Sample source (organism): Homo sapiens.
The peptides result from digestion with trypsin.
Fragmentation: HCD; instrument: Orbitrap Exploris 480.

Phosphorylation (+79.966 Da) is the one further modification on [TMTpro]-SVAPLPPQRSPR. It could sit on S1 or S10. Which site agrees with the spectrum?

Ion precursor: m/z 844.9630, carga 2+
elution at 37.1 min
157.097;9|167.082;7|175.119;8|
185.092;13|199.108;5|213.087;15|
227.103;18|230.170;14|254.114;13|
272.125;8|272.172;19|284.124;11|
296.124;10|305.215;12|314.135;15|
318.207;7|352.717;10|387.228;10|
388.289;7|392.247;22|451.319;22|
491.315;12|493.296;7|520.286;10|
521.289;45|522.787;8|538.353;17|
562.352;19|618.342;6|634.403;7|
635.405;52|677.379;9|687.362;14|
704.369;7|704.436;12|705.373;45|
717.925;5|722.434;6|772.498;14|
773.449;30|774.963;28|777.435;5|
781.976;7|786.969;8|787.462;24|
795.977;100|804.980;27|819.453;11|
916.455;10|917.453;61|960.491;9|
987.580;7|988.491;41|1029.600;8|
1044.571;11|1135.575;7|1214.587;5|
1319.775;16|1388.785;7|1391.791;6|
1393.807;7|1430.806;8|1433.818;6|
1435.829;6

The residue carrying it is S10: [TMTpro]-SVAPLPPQRS[Phospho]PR. The modification must be on S10, not on S1, to fit b1 at 392.247, b2 at 491.315 and b3 at 562.352.

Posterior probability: 99%
Ions assigned:
m/z 795.977: parent-H3PO4++
m/z 392.247: b1
m/z 272.172: y2
m/z 562.352: b3
m/z 1319.775: b10-H3PO4
m/z 491.315: b2
m/z 305.215: tag ion
m/z 819.453: y7-H3PO4
m/z 1029.600: y9-H3PO4
m/z 175.119: y1